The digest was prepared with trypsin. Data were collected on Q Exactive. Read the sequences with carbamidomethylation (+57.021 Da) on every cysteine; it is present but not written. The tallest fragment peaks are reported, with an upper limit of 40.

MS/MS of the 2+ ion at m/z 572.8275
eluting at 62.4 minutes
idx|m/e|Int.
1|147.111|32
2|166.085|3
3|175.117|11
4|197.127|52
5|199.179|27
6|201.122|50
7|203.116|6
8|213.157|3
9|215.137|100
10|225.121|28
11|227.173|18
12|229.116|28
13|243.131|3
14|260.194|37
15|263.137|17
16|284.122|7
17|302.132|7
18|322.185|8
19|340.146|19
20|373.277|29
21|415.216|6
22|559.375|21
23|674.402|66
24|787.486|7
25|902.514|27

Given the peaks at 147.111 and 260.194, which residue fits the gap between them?
Gap: 113.083 | Match: leucine or isoleucine (L/I) | Residue mass: 113.084

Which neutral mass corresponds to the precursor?
A neutral mass of 1143.640 Da follows from (m/z − 1.00728) × 2.

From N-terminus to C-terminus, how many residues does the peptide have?
Residues: 10.

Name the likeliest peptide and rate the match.
- ELDLN(deam)SVLLK	0.99

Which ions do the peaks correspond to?
- 147.11: y1
- 199.18: internal LL-CO
- 201.12: internal LD-CO
- 213.16: internal VL
- 215.14: a2
- 225.12: b2-H2O
- 227.17: internal LL
- 229.12: internal LD
- 243.13: b2
- 260.19: y2
- 284.12: internal N(deam)SV-H2O
- 302.13: internal N(deam)SV
- 340.15: b3-H2O
- 373.28: y3
- 415.22: internal LN(deam)SV
- 559.38: y5
- 674.40: y6
- 787.49: y7
- 902.51: y8